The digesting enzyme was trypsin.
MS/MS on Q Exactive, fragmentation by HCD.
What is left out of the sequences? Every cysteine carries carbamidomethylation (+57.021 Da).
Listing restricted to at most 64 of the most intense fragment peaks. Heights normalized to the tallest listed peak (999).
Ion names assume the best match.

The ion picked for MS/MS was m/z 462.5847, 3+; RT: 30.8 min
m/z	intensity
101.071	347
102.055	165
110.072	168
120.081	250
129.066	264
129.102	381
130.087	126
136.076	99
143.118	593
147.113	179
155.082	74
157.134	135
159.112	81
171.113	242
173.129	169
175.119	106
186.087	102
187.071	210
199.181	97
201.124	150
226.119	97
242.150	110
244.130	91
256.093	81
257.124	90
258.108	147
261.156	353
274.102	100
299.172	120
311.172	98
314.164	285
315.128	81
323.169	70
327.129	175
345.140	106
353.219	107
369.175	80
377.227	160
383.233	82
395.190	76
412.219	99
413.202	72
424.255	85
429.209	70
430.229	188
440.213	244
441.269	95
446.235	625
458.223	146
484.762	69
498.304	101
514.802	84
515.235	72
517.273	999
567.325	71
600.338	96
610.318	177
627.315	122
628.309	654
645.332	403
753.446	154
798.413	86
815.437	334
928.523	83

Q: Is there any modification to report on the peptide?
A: No, none.

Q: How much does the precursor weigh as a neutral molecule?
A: It is 1384.732 Da, since (m/z − 1.00728) × 3 gives that value.

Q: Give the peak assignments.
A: y1 at 147.113 | y2 at 261.156 | y4 at 446.235 | y5 at 517.273 | y6 at 645.332 | y6^2 at 323.169 | y8 at 815.437 | y9 at 928.523 | b2 at 129.066 | b3 at 258.108 | b4 at 345.140 | b5 at 458.223 | y1-H2O at 129.102 | y1-NH3 at 130.087 | y2-NH3 at 244.130 | y4-NH3 at 429.209 | y6-NH3 at 628.309 | y8-NH3 at 798.413 | b4-H2O at 327.129 | b5-H2O at 440.213 | b7-H2O at 610.318 | a2 at 101.071 | a5 at 430.229 | internal IG-CO at 143.118 | internal IG at 171.113 | internal SI-CO at 173.129 | internal GQ at 186.087 | internal GE at 187.071 | internal SI at 201.124 | internal LQ at 242.150 | internal GES-H2O at 256.093 | internal QAG at 257.124 | internal GES at 274.102 | internal GLQ at 299.172 | immonium E at 102.055

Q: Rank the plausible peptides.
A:
- AGESIIGLQAGQNK: 0.99

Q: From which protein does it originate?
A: Calponin-homology (CH) domain-containing protein (PSYICH_LOCUS7591, A0A9P0CUG5), residues 152 to 165.

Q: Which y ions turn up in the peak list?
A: y1, y2, y4, y5, y6, y8 and y9.

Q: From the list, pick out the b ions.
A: b2, b3, b4 and b5.